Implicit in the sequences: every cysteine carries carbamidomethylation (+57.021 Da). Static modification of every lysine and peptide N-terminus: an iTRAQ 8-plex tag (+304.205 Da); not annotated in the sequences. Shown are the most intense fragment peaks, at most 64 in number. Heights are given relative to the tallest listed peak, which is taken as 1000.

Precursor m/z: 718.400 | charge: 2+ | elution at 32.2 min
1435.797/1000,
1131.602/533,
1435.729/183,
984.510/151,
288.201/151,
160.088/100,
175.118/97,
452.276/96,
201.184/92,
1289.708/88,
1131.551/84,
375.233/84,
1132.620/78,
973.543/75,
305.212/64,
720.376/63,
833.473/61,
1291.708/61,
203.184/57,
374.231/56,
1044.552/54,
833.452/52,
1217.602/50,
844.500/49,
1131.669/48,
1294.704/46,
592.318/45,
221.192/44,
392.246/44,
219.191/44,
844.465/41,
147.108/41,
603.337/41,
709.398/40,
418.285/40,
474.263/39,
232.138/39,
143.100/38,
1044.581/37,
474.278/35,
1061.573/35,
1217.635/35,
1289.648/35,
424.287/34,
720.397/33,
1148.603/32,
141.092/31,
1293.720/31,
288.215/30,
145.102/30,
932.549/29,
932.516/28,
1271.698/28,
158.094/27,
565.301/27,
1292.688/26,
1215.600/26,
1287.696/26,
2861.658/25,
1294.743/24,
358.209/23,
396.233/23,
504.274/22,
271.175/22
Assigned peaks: 158.094: y(1)-NH3+, 175.118: y(1)+, 271.175: y(2)-NH3+, 288.201: y(2)+, 305.212: intact tag, 358.209: y(3)-NH3+, 375.233: y(3)+, 392.246: b(1)+, 504.274: y(4)+, 592.318: b(3)+, 603.337: y(5)+, 709.398: precursor-H2O++, 720.376: b(4)+, 833.473: b(5)+, 844.500: y(7)+, 932.549: b(6)+, 973.543: y(8)+, 1044.552: b(7)-NH3+, 1044.581: y(9)+, 1061.573: b(7)+, 1131.602: b(8)-NH3+, 1148.603: b(8)+, 1435.797: precursor+
Best candidate: SAEQIVESIR
Probability: 99%
Modifications: only the fixed ones; Formula: C54[13C]7H106N17[15N]O21; Calculated mass: 1434.7985 Da; Intensity explained: 56%; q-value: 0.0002; Protein match: Protein SCO2 homolog, mitochondrial (Sco2, Q8VCL2); Location: 235-244; Species: Mus musculus; Residues whose order the peaks leave open: none

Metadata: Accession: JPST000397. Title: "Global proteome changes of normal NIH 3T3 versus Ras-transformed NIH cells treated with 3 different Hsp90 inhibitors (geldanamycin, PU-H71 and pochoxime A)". Sampled organism(s): Mus musculus. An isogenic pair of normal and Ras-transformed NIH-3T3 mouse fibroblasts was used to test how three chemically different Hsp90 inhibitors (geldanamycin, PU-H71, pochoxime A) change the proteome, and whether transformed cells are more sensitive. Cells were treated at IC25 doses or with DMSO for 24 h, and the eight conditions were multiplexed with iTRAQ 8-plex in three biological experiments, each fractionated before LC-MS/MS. Recorded for this sample: material: cultured fibroblast cells; time: 24 h treatment; medium: DMEM with 10% fetal bovine serum; mixed in run: normal NIH-3T3 and Ras-transformed NIH-3T3 cells treated with vehicle (DMSO), geldanamycin, PU-H71 or pochoxime A. The proteins underwent trypsin digestion. What were the spectra measured on? TripleTOF 5600.